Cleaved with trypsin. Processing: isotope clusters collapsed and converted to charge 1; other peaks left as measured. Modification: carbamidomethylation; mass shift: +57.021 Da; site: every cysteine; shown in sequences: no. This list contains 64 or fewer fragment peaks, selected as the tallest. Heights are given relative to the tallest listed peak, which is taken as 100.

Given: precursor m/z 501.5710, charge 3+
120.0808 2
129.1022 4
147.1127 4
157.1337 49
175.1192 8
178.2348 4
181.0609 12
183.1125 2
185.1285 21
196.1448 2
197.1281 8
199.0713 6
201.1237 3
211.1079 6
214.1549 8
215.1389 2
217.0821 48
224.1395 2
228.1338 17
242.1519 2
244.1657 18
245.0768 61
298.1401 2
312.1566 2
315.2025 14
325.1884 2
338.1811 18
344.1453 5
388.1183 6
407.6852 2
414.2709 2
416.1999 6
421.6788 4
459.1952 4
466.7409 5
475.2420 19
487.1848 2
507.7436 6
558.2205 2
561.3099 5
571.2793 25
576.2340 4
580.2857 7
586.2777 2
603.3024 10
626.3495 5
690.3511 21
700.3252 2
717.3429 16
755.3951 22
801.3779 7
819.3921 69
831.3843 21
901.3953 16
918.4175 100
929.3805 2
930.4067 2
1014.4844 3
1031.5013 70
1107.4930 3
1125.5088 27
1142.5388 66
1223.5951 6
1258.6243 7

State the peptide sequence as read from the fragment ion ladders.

The precursor m/z of 501.5710 at charge 3+ translates to a neutral mass of 1501.691 Da.

y series | from C-terminus | start H2O + H+ (19.018):
y1 175.1192: +156.1014 = R
y2 338.1811: +163.0619 = Y
y3 475.2420: +137.0609 = H
y4 603.3024: +128.0604 = Q
y5 717.3429: +114.0405 = N
y6 831.3843: +114.0414 = N
y7 918.4175: +87.0332 = S
y8 1031.5013: +113.0838 = L/I
y10 1258.6243: +227.1230 = a mass that would fit A + R, or L/I + N, or Q + V
Last y -> MH+ (whole peptide): 244.07 = a mass that would fit D + E, or M(+15.99) + P

b fragments, read from the N-terminus, starting with one proton (1.007):
b2 245.0768: +244.0695 = a mass that would fit D + E, or M(+15.99) + P
b3 344.1453: +99.0685 = V

b 344.1453 plus y 1031.5013 differs from the neutral mass plus two protons by 128.06 = Q

Together the steps give (244.0695 Da)VQLSNNQHYR, with each open stretch written as its mass. L is written for L/I.

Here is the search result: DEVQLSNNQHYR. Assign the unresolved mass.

Gap 244.0695 -> DE (244.070)
Its calculated mass is 1501.691 Da, and the precursor gives 1501.691.

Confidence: 0.99
Peak identities: 175.12 (y1), 338.18 (y2), 475.24 (y3), 603.30 (y4), 717.34 (y5), 831.38 (y6), 416.20 (y6^2), 918.42 (y7), 1031.50 (y8), 580.29 (y9^2), 1258.62 (y10), 245.08 (b2), 344.15 (b3), 586.28 (y4-NH3), 407.69 (y6-NH3^2), 901.40 (y7-NH3), 1014.48 (y8-NH3), 507.74 (y8-NH3^2), 1142.54 (y9-NH3), 571.28 (y9-H2O^2), 217.08 (a2), 183.11 (LS-H2O internal), 201.12 (LS internal), 214.15 (QL-CO internal), 228.13 (VQ internal), 242.15 (QL internal)